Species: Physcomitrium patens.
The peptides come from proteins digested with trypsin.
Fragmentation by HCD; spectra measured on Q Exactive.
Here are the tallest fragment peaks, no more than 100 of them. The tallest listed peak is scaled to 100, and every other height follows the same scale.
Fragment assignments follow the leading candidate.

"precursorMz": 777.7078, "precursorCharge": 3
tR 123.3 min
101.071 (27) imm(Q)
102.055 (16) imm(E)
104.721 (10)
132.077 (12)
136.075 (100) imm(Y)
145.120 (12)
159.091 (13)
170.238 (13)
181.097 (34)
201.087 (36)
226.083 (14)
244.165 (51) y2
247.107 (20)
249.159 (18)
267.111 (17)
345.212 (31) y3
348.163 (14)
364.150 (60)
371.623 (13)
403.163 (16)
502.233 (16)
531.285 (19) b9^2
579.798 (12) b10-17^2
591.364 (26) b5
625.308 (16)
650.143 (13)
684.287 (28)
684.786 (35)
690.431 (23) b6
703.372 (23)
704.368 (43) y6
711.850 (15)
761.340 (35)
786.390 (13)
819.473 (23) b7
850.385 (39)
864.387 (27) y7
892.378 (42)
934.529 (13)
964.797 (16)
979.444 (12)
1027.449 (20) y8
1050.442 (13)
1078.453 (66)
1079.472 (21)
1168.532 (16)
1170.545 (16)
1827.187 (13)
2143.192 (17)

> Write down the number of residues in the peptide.
Peptide length = 19 residues.

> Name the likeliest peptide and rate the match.
- ILNHLVENQNEYC(cam)MEVTPK, 0.99
Probably mixed in: AEYIWMDGQEGQK, 2+, precursor 777.85. Ions: 201.09 = b2 | 364.15 = b3 | 761.34 = y7 | 892.38 = y8 | 1078.45 = y9